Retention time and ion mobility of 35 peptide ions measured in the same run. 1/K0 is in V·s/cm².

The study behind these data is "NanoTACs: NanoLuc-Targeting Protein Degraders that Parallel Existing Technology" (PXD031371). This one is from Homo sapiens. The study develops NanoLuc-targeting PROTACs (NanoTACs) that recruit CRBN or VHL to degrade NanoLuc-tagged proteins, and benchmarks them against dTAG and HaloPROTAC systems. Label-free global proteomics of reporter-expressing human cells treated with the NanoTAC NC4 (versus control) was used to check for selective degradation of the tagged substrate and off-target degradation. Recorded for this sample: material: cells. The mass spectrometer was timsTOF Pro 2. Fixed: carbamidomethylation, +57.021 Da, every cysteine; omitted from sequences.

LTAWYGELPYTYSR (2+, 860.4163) RT 93.3 min; 1/K0 = 1.064
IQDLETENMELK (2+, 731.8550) RT 66.2 min; 1/K0 = 0.993
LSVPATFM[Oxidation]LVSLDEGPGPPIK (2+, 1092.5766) RT 104.6 min; 1/K0 = 1.195
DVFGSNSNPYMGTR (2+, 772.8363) RT 69.0 min; 1/K0 = 0.986
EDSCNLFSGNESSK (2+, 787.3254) RT 49.6 min; 1/K0 = 0.978
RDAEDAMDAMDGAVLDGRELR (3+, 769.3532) RT 83.6 min; 1/K0 = 0.999
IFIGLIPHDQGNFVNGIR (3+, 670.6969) RT 94.6 min; 1/K0 = 0.870
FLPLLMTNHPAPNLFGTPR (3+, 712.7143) RT 100.7 min; 1/K0 = 0.870
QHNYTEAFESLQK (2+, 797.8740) RT 58.8 min; 1/K0 = 1.028
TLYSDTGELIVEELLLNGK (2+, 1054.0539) RT 113.5 min; 1/K0 = 1.214
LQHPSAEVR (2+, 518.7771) RT 14.2 min; 1/K0 = 0.839
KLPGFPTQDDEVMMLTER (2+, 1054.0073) RT 92.4 min; 1/K0 = 1.175
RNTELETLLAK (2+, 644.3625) RT 60.7 min; 1/K0 = 0.950
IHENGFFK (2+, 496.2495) RT 40.4 min; 1/K0 = 0.820
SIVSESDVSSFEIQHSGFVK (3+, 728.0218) RT 86.0 min; 1/K0 = 0.961
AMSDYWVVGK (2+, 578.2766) RT 74.6 min; 1/K0 = 0.866
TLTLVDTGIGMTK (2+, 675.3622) RT 83.0 min; 1/K0 = 0.945
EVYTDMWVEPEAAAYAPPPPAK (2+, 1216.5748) RT 95.3 min; 1/K0 = 1.255
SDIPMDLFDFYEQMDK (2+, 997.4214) RT 112.7 min; 1/K0 = 1.117
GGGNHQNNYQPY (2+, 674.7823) RT 34.0 min; 1/K0 = 0.914
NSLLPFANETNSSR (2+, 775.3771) RT 75.5 min; 1/K0 = 1.033
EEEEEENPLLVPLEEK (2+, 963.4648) RT 90.9 min; 1/K0 = 1.118
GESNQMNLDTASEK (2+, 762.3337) RT 41.6 min; 1/K0 = 0.978
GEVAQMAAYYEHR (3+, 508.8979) RT 59.2 min; 1/K0 = 0.783
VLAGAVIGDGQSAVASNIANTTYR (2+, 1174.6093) RT 88.7 min; 1/K0 = 1.299
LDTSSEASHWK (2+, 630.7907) RT 40.0 min; 1/K0 = 0.950
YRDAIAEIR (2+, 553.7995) RT 44.1 min; 1/K0 = 0.871
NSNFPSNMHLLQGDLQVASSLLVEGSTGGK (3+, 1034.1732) RT 108.8 min; 1/K0 = 1.212
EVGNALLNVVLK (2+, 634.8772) RT 94.7 min; 1/K0 = 0.929
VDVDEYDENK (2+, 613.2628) RT 43.3 min; 1/K0 = 0.876
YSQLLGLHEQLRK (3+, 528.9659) RT 53.6 min; 1/K0 = 0.814
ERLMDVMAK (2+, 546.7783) RT 50.1 min; 1/K0 = 0.864
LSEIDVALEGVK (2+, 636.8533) RT 83.0 min; 1/K0 = 0.932
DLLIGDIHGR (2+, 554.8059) RT 62.2 min; 1/K0 = 0.866
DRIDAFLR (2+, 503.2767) RT 60.3 min; 1/K0 = 0.848